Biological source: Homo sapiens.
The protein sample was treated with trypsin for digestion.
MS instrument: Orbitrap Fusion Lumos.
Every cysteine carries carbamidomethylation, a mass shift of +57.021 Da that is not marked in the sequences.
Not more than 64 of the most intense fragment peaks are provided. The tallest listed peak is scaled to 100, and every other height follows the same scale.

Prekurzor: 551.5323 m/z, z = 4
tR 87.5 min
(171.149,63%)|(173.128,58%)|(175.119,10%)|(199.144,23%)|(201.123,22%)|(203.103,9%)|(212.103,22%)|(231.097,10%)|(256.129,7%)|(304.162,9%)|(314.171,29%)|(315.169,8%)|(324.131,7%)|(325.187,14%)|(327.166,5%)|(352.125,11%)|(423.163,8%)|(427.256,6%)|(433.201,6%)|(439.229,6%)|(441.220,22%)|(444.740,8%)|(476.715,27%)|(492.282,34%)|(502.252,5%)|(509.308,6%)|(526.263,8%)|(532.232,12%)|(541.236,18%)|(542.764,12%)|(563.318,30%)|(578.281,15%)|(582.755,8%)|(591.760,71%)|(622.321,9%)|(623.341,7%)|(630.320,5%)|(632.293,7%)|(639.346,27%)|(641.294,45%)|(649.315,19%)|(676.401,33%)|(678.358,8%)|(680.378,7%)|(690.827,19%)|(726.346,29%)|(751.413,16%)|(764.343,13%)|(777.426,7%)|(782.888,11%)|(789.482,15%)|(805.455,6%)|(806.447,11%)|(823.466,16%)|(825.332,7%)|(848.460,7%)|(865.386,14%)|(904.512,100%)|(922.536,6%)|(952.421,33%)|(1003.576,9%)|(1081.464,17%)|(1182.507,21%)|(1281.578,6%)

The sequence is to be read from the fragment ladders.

For the precursor at m/z 551.5323 in charge state 4+, the neutral mass is 2202.100 Da.

y ladder as read from the C-terminus, with water plus a proton (19.018) as the base:
y1 175.119: +156.101 = R
y2 304.162: +129.043 = E
y3 441.220: +137.058 = H
y4 578.281: +137.061 = H
y5 649.315: +71.034 = A
y6 764.343: +115.028 = D
y7 865.386: +101.043 = T
y8 952.421: +87.035 = S
y9 1081.464: +129.043 = E
y10 1182.507: +101.043 = T
y11 1281.578: +99.071 = V
Last y -> MH+ (whole peptide): 921.53 = an unassigned stretch

Here is the b series, read from the N-terminus and starting from a proton (1.007):
b2 201.123: +200.116 = perhaps L/I + S, or T + V (order unknown)
b3 315.169: +114.046 = N
b5 526.263: +211.094 = perhaps N + P (order unknown)
b6 639.346: +113.083 = L/I
b8 823.466: +184.120 = perhaps A + L/I (order unknown)
b9 922.536: +99.070 = V

What the steps support is [200.116 Da]N[211.094 Da]L[184.120 Da]VVTESTDAHHER; they leave the rest open. L = Leu or Ile.

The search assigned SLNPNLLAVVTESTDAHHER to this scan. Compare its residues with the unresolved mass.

Gap 200.116 -> SL (200.116)
Gap 211.094 -> PN (211.096)
Gap 184.120 -> LA (184.121)
The peptide's calculated mass is 2202.103 Da.

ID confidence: 99%
Fragment annotation: internal VV-28 at 171.149, a2 at 173.128, y1 at 175.119, internal VV at 199.144, b2 at 201.123, internal TE-28 at 203.103, internal NP at 212.103, internal TE at 231.097, y2 at 304.162, b3 at 315.169, internal DAH at 324.131, internal LNP at 325.187, y7^2 at 433.201, internal LNPN at 439.229, y3 at 441.220, y8^2 at 476.715, internal PNLLA at 509.308, b5 at 526.263, y9-18^2 at 532.232, y9^2 at 541.236, y4 at 578.281, y10-18^2 at 582.755, y10^2 at 591.760, b6-17 at 622.321, y17^3 at 630.320, y5-17 at 632.293, b6 at 639.346, y11^2 at 641.294, y5 at 649.315, y12^2 at 690.827, y13^2 at 726.346, y6 at 764.343, y14^2 at 782.888, b8-18 at 805.455, b8-17 at 806.447, b8 at 823.466, y7 at 865.386, b9 at 922.536, y8 at 952.421, y9 at 1081.464, y10 at 1182.507, y11 at 1281.578